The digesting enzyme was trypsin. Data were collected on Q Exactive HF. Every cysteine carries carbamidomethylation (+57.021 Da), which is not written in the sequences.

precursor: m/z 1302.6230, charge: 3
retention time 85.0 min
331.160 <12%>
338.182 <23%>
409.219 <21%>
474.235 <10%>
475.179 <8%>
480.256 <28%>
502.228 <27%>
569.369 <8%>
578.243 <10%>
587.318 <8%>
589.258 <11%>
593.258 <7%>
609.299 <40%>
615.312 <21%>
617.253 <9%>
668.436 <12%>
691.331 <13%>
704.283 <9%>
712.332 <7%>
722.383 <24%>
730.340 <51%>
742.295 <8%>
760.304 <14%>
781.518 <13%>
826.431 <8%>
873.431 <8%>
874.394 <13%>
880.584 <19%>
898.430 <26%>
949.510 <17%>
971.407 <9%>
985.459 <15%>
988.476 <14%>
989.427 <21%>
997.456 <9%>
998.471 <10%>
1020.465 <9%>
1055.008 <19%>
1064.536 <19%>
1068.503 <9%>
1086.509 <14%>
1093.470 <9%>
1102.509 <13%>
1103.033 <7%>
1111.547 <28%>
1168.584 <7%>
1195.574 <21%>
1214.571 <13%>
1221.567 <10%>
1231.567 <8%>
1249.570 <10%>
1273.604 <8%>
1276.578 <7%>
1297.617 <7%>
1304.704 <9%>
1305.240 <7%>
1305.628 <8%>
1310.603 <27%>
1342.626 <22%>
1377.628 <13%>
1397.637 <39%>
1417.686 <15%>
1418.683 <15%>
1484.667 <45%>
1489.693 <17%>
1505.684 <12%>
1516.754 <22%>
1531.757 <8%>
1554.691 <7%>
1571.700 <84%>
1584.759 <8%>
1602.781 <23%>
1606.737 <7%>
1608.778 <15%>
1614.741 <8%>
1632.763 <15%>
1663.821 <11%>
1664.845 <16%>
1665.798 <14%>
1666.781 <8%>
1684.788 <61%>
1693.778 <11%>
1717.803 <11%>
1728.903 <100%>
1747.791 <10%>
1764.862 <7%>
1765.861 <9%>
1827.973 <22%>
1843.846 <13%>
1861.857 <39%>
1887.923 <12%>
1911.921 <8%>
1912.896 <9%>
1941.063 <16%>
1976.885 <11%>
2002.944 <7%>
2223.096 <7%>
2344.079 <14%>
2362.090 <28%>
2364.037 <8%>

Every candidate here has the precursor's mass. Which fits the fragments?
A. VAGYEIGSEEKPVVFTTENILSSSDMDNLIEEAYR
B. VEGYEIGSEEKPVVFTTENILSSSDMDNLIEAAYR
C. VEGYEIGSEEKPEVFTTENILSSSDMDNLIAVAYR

Result: B, VEGYEIGSEEKPVVFTTENILSSSDMDNLIEAAYR.

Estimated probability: 99%
Matched peaks:
338.18: y2+
409.22: y3+
480.26: y4+
578.24: b5+
609.30: y5+
691.33: b6+
722.38: y6+
730.34: b7-H2O+
949.51: y8+
1055.01: b19++
1064.54: y9+
1093.47: b10+
1103.03: b20-NH3++
1111.55: b20++
1195.57: y10+
1221.57: b11+
1310.60: y11+
1397.64: y12+
1417.69: b13+
1418.68: b13+ 13C
1484.67: y13+
1516.75: b14+
1571.70: y14+
1663.82: b15+
1666.78: y15-H2O+
1684.79: y15+
1764.86: b16+
1765.86: b16+ 13C
1911.92: y17+